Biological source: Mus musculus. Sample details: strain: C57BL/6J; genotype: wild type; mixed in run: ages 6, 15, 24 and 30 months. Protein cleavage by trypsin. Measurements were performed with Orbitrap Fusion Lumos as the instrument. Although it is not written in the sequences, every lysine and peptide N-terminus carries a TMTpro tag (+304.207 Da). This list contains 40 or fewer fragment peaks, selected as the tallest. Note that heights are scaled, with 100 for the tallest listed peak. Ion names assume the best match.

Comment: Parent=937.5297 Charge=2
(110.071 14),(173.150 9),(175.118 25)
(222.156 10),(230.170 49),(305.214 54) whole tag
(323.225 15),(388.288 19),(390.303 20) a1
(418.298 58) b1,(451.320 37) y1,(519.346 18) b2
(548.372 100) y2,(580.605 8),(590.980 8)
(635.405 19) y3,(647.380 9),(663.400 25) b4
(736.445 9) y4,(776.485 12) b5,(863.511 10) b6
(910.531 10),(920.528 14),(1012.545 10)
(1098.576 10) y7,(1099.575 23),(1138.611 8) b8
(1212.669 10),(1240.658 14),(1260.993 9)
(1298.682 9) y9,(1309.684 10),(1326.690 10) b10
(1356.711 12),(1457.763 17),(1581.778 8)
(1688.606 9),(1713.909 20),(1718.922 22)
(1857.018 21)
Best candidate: LTGSLSGW[Dioxidation]TSPK
Certainty: fairly confident
Intensity explained: 52%; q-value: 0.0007; Protein: Aconitate hydratase, mitochondrial (Aco2, Q99KI0); Location: 234-245; Protein's organism: Mus musculus; Residues the ladder does not order: G7-W8